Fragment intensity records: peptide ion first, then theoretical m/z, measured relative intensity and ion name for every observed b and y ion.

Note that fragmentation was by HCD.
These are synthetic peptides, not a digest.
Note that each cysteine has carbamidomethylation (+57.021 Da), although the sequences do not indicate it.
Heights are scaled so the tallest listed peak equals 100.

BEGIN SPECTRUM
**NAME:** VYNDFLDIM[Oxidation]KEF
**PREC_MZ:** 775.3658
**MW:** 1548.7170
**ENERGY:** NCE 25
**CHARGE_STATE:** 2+
m/z (Th),Abundance (%),Annotation
166.086,21,y1
263.139,100,b2
295.129,10,y2
377.182,25,b3
423.224,65,y3
492.209,50,b4
529.765,2,y8^2+
570.259,59,y4
628.305,4,b10^2+
639.277,29,b5
644.300,10,y10^2+
683.343,33,y5
692.826,60,b11^2+
725.832,26,y11^2+
752.361,30,b6
798.370,85,y6
867.388,20,b7
911.454,61,y7
980.472,15,b8
1058.523,40,y8
1127.508,14,b9
1173.550,31,y9
1255.603,5,b10
1287.593,85,y10
1384.645,9,b11
1450.656,10,y11
END SPECTRUM

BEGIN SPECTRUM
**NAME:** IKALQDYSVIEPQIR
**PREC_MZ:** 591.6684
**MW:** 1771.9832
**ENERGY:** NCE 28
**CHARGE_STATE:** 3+
m/z (Th),Abundance (%),Annotation
175.119,5,y1
242.186,2,b2
257.161,19,y4^2+
288.203,3,y2
313.223,1,b3
335.200,1,b6^2+
378.224,3,y6^2+
416.262,2,y3
460.248,3,b8^2+
509.782,2,b9^2+
513.314,100,y4
554.366,3,b5
642.357,46,y5
669.393,6,b6
755.441,52,y6
832.456,4,b7
854.509,7,y7
919.488,13,b8
941.541,6,y8
1018.557,24,b9
1131.641,4,b10
1260.683,1,b11
END SPECTRUM

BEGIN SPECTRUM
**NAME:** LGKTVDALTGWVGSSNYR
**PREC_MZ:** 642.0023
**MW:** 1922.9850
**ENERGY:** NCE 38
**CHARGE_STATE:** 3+
m/z (Th),Abundance (%),Annotation
171.113,2,b2
175.119,14,y1
299.208,3,b3
338.182,3,y2
343.198,2,b7^2+
400.255,4,b4
452.225,4,y3
499.324,3,b5
539.257,7,y4
614.351,4,b6
626.289,13,y5
683.311,100,y6
685.388,8,b7
782.379,38,y7
798.472,4,b8
956.541,6,b10
968.458,5,y8
1025.480,9,y9
1126.528,3,y10
END SPECTRUM

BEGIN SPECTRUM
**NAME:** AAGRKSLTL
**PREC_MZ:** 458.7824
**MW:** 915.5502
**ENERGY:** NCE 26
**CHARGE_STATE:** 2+
m/z (Th),Abundance (%),Annotation
132.102,12,y1
143.081,21,b2
233.150,64,y2
286.169,2,b6^2+
342.711,18,b7^2+
346.234,2,y3
356.204,3,b4
387.745,13,y7^2+
393.235,100,b8^2+
423.264,29,y8^2+
484.299,11,b5
561.361,3,y5
571.331,10,b6
684.415,74,b7
774.483,23,y7
785.463,10,b8
845.520,5,y8
END SPECTRUM

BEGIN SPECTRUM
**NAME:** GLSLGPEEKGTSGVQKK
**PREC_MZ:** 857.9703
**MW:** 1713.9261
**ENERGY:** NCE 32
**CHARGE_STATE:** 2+
m/z (Th),Abundance (%),Annotation
147.113,21,y1
171.113,37,b2
258.145,100,b3
275.208,53,y2
403.266,21,y3
428.250,11,b5
559.356,11,y5
644.349,63,y12^2+
646.388,21,y6
654.346,11,b7
672.859,95,y13^2+
729.402,53,y14^2+
747.436,11,y7
772.918,63,y15^2+
783.388,5,b8
804.457,58,y8
932.552,37,y9
968.505,5,b10
1061.595,26,y10
1069.552,5,b11
1287.690,53,y12
1312.674,16,b14
1344.712,79,y13
1440.733,16,b15
END SPECTRUM

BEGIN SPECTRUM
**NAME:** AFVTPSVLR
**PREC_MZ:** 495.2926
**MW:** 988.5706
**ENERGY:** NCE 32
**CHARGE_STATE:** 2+
m/z (Th),Abundance (%),Annotation
175.119,6,y1
219.113,63,b2
286.182,25,y5^2+
288.203,2,y2
318.181,12,b3
336.706,5,y6^2+
387.271,2,y3
419.229,6,b4
474.303,7,y4
571.356,100,y5
672.404,70,y6
771.472,71,y7
END SPECTRUM

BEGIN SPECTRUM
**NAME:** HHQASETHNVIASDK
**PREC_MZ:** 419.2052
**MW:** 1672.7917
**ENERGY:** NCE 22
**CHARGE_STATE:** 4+
m/z (Th),Abundance (%),Annotation
147.113,16,y1
202.095,32,b3^2+
237.614,55,b4^2+
262.140,6,y2
275.125,29,b2
281.130,19,b5^2+
310.139,23,b8^3+
345.651,6,b6^2+
348.153,100,b9^3+
349.172,19,y3
373.706,3,y7^2+
381.176,65,b10^3+
403.184,16,b3
420.209,77,y4
464.705,16,b8^2+
467.232,6,y13^3+
474.221,6,b4
492.759,32,y9^2+
509.903,3,b14^3+
521.726,52,b9^2+
533.293,84,y5
557.280,26,y10^2+
571.260,68,b10^2+
600.796,87,y11^2+
627.802,19,b11^2+
632.361,19,y6
636.315,19,y12^2+
663.321,10,b12^2+
746.404,19,y7
END SPECTRUM